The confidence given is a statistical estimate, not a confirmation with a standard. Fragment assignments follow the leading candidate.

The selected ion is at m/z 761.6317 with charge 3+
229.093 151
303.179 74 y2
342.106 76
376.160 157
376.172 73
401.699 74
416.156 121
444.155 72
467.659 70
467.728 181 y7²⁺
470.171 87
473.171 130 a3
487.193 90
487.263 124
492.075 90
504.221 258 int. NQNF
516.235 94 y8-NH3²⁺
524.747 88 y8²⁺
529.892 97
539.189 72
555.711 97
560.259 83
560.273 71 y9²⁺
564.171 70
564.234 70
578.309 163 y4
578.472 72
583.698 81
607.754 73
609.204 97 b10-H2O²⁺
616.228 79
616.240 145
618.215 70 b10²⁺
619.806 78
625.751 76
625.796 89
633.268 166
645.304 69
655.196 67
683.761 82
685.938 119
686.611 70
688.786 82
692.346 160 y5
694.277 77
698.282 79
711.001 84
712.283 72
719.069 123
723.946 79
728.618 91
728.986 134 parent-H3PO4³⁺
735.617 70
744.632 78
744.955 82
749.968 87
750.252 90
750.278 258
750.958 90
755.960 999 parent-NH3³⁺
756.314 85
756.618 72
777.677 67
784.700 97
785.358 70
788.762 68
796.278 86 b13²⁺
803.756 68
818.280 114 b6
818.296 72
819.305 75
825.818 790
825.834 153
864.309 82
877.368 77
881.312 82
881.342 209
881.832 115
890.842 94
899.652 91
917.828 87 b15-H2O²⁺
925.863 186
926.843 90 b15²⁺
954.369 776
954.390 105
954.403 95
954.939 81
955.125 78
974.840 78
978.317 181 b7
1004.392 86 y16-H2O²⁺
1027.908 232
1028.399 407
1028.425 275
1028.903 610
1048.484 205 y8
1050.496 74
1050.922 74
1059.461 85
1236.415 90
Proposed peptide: KEY(ph)MDAC(cam)GEANNQNFQQR [fairly high, 90%]
Modified residues: phosphorylation on Y3 and carbamidomethylation on C7
Chemical formula: C89H136N29O36PS2
Monoisotopic mass: 2281.8882 Da
Backbone bonds with an ion: 9 of 17
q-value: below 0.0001
Protein's organism: Homo sapiens

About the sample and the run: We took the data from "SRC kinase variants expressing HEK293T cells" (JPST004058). The biological material was derived from Homo sapiens. Digestion of the proteins employed trypsin.